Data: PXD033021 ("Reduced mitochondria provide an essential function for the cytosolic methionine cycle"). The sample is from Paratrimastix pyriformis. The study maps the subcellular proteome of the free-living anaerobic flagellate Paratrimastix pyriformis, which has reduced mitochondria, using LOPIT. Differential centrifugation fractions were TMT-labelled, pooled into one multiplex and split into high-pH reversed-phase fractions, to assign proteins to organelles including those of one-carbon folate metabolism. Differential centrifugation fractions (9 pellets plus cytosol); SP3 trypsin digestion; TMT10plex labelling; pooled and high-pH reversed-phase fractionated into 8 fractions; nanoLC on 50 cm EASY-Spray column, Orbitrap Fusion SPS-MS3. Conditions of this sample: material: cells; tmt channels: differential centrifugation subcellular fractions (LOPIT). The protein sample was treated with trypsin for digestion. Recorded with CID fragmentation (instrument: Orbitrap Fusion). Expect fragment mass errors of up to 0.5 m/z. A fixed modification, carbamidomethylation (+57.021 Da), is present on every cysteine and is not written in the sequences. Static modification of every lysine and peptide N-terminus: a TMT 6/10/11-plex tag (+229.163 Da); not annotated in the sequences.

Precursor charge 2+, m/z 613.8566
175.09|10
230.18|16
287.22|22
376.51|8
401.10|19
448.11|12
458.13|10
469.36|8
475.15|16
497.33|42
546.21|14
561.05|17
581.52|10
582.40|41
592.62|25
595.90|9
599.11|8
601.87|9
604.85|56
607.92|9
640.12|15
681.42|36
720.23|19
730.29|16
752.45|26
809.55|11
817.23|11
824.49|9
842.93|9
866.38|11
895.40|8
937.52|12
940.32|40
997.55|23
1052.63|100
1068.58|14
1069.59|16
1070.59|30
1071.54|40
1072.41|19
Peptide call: GPLLAAGGADR (99%)
Chemical formula: C50[13C]4H92N15[15N]O16
Matched intensity: 59%
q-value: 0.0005
Source protein: Uncharacterized protein (PAPYR_5712, A0ABQ8UGY1)
Organism: Paratrimastix pyriformis
Neutral mass: 1225.699 Da
Ion assignments: 175.09 = y1 | 475.15 = y5 | 546.21 = y6 | 730.29 = y8 | 940.32 = y10 | 287.22 = b1 | 497.33 = b3 | 681.42 = b5 | 752.45 = b6 | 809.55 = b7 | 866.38 = b8 | 937.52 = b9 | 1052.63 = b10 | 401.10 = y4-NH3 | 458.13 = y5-NH3 | 469.36 = a3 | 582.40 = a4 | 604.85 = precursor-H2O^2